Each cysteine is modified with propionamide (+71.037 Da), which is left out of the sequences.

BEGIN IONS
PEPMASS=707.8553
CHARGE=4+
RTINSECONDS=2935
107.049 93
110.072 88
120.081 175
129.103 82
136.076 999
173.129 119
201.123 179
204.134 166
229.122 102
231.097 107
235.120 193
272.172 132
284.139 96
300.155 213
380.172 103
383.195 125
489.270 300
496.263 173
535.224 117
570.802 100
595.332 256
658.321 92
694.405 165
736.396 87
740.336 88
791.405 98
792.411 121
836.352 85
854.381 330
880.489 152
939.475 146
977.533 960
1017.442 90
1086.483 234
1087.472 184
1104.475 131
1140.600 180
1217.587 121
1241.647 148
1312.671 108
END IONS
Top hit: HPYLGGDNYSIADIATYPWVVSHPR
Reliability: 99%
Modified residues: none
Molecular formula: C131H186N34O37
Explained intensity: 71%
Cleavages seen: 14 of 24
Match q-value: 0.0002
Order not shown by the fragments: H1-P2, Y3-D7, I11-I14, S22-H23, P24-R25
Fragment matches:
  272.172 y2
  496.263 y4
  595.332 y5
  694.405 y6
  880.489 y7
  977.533 y8
  489.270 y8^2
  1140.600 y9
  570.802 y9^2
  1241.647 y10
  1312.671 y11
  235.120 b2
  740.336 b7
  854.381 b8
  1017.442 b9
  1104.475 b10
  380.172 b3-H2O
  173.129 SI-CO internal
  201.123 SI internal
  284.139 PW internal
  300.155 IAD internal
  110.072 immonium H
  136.076 immonium Y

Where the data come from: Enzyme used for proteolysis: trypsin. Mass spectrometer: Q Exactive.